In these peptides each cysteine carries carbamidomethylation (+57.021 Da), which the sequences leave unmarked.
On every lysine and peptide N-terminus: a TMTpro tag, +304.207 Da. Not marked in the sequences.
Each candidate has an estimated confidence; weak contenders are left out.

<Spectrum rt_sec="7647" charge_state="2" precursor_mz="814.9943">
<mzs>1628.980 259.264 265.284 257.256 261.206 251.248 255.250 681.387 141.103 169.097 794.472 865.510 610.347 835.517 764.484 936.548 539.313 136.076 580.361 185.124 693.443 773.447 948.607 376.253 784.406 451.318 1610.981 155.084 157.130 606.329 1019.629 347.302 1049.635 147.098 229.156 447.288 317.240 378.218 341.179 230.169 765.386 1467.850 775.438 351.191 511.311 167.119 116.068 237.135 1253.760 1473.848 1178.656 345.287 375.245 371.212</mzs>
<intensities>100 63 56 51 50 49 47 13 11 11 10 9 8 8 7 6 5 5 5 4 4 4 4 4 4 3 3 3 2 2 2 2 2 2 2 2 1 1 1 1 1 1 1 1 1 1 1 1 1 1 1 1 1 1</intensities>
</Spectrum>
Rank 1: AYAALAALEK (high)
Molecular formula: C63[13C]14H127N13[15N]4O20; Calculated monoisotopic mass: 1627.9794 Da; Error: -3.3 ppm; Explained intensity: 34%; Bonds covered: 9 of 9; Measured neutral mass: 1627.974 Da
Matched peaks: 136.076 [immonium Y] | 376.253 [b(1)] | 451.318 [y(1)] | 511.311 [a(2)] | 539.313 [b(2)] | 580.361 [y(2)] | 610.347 [b(3)] | 681.387 [b(4)] | 693.443 [y(3)] | 764.484 [y(4)] | 794.472 [b(5)] | 835.517 [y(5)] | 865.510 [b(6)] | 936.548 [b(7)] | 948.607 [y(6)] | 1019.629 [y(7)] | 1049.635 [b(8)] | 1178.656 [b(9)] | 1253.760 [y(9)] | 1628.980 [p]

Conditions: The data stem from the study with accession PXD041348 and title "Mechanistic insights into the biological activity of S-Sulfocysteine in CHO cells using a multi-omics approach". The sample was prepared from Cricetulus griseus. Experimental condition: run type: fraction series; strain: CHO-K1 GS; material: cells; extract: tryptic peptides, high pH reversed-phase fraction; fraction: fraction 3. Protein digestion was performed with trypsin. Spectra from timsTOF Pro.